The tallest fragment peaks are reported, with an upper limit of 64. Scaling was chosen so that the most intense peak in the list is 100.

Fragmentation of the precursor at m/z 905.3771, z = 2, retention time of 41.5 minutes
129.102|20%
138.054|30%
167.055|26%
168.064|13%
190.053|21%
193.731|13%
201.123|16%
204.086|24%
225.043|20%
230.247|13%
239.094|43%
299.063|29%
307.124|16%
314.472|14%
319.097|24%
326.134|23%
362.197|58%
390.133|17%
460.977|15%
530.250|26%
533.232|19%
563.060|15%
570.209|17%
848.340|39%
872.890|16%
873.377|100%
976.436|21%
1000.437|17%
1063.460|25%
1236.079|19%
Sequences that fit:
- (+42.01)-M(+15.99)EAEDLSKAEDRNED | confident
Modifications: acetylation on the N-terminus and oxidation on M1 | Calculated monoisotopic mass: 1808.7371 Da | Mass error: +1.4 ppm | Explained intensity: 41% | Cleavages seen: 7 of 14 | Protein: WD repeat- and FYVE domain-containing protein 4 (WDFY4, Q6ZS81) | Protein's organism: Homo sapiens | Precursor neutral mass: 1808.740 Da | Order not shown by the fragments: E4-L6, A9-D11, R12-D15
Marked peaks: 873.377 -> precursor-CH4SO^2; 848.340 -> y7; 1063.460 -> y9; 319.097 -> b2; 326.134 -> b3-CH4SO; 190.053 -> b1; 976.436 -> y8; 533.232 -> y4; 390.133 -> b3; 570.209 -> b5-CH4SO

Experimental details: The biological material was derived from Homo sapiens. HLA class II DQB1*06:03:DQA1*01:03 proteins were purified from two EBV-transformed B cell lines and their bound peptides were identified by LC-MS/MS. The question is which HLA class I derived peptides are presented, in a line strongly reactive to a patient serum versus a weakly reactive one. The sample: material: EBV-transformed B cell line, HLA-DQ peptidome. Prep note: protease digestion skipped. The instrument in this experiment was Q Exactive; ions were fragmented by HCD.